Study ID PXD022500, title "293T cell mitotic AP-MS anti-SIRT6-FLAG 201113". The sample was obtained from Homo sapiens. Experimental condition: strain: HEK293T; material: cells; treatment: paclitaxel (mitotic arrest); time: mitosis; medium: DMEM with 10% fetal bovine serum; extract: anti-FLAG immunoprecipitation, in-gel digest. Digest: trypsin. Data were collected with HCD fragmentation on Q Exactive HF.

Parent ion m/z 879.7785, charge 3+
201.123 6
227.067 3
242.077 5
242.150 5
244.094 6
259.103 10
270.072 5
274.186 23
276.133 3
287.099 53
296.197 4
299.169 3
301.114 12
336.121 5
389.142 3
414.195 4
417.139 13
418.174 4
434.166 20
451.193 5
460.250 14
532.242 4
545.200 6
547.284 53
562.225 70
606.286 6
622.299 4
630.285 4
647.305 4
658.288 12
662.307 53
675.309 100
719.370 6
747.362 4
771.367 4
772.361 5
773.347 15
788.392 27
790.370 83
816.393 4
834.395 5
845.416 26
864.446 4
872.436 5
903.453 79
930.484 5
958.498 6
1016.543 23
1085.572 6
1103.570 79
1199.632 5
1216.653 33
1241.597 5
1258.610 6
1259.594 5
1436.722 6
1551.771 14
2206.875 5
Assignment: (cam)-NDFQLIGIQDGYLSLLQDSGEVR, probability 55%; or ND(cam)FQLIGIQDGYLSLLQDSGEVR, probability 20%; or something unlisted, probability 25%
Precursor neutral mass: 2636.314 Da
Annotated peaks (first sequence):
mz,ion
201.123,LS internal
242.150,QL internal
244.094,QD internal
259.103,a2+
270.072,b2-NH3+
274.186,y2+
276.133,FQ internal
287.099,b2+
299.169,GIQ internal
301.114,QDG internal
336.121,DGY internal
417.139,b3-NH3+
434.166,b3+
460.250,y4+
545.200,b4-NH3+
547.284,y5+
562.225,b4+
658.288,b5-NH3+
662.307,y6+
675.309,b5+
771.367,b6-NH3+
772.361,y7-H2O+
773.347,y7-NH3+
788.392,b6+
790.370,y7+
845.416,b7+
903.453,y8+
958.498,b8+
1016.543,y9+
1085.572,y10-H2O+
1103.570,y10+
1199.632,y11-NH3+
1216.653,y11+
1258.610,b11+
1436.722,y13+
1551.771,y14+